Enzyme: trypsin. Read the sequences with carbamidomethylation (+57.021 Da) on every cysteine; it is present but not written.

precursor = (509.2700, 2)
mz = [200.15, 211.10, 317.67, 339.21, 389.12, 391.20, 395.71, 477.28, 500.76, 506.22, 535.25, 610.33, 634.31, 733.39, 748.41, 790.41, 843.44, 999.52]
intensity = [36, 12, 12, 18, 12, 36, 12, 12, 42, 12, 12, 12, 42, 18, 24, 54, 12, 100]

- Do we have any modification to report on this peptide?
  Negative.

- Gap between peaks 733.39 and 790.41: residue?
  Taking the difference yields 57.02, in agreement with glycine (G), residue mass 57.02.

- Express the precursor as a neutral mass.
  With 1.00728 as the proton mass, (m/z − 1.00728) × 2 = 1016.525 Da.

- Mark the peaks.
  391.20: y3 +TDR | 506.22: y4 +D | 634.31: y5 +K | 317.67: y5++ | 733.39: y6 +V | 790.41: y7 +G | 395.71: y7++ | 843.44: b8 | 211.10: b2-NH3 | 610.33: b6-NH3 | 200.15: a2 | 500.76: prec-NH3++

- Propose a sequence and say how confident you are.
  * QVGVKDTDR, confident

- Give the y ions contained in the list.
  y3, y4, y5, y6 and y7.